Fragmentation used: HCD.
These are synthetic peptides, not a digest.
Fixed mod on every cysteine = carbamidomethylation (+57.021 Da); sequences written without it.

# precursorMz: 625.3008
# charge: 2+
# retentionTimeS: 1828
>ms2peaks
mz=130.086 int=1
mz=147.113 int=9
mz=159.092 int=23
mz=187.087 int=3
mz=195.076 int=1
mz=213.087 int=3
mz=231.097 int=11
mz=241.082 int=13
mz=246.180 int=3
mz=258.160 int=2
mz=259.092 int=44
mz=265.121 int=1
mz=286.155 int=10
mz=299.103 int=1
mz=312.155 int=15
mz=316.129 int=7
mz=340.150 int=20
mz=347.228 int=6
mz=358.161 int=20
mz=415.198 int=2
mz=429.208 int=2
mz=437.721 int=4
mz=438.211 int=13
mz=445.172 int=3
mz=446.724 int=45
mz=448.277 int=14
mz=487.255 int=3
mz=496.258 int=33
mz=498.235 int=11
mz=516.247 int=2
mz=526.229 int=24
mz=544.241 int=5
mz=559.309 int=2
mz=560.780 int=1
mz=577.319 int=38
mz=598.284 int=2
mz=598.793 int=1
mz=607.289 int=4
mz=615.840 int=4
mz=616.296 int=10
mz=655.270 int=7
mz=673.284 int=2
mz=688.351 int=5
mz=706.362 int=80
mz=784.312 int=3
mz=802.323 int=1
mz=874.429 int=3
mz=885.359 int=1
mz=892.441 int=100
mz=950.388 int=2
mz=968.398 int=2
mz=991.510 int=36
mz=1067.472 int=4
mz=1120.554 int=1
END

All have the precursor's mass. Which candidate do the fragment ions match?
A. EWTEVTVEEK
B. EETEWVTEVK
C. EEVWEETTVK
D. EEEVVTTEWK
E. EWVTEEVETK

The answer is EEVWEETTVK, option C. Matched b and y fragment ions: 4 for A, 7 for B, 17 for C, 6 for D and 6 for E.

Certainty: confident
Fragment assignments: y7 = 892.441, y6 = 706.362, y7++ = 446.724, b2 = 259.092, y5 = 577.319, y8 = 991.510, y8++ = 496.258, b4-H2O = 526.229, imm(W) = 159.092, b3-H2O = 340.150, b3 = 358.161, y4 = 448.277, y7-NH3++ = 438.211, b2-H2O = 241.082, a2 = 231.097, p-H2O++ = 616.296, internal VW = 286.155, y1 = 147.113, internal WE = 316.129, b5-H2O = 655.270, y3 = 347.228, y6-H2O = 688.351, b4 = 544.241, y7-H2O++ = 437.721, y2 = 246.180, y7-H2O = 874.429, internal WEE = 445.172, b6-H2O = 784.312, y8-H2O++ = 487.255, internal EVW = 415.198, internal VW-CO = 258.160, b5 = 673.284, a4 = 516.247, y5-H2O = 559.309, b7-H2O = 885.359, y1-NH3 = 130.086, y9 = 1120.554, b6 = 802.323, y9++ = 560.780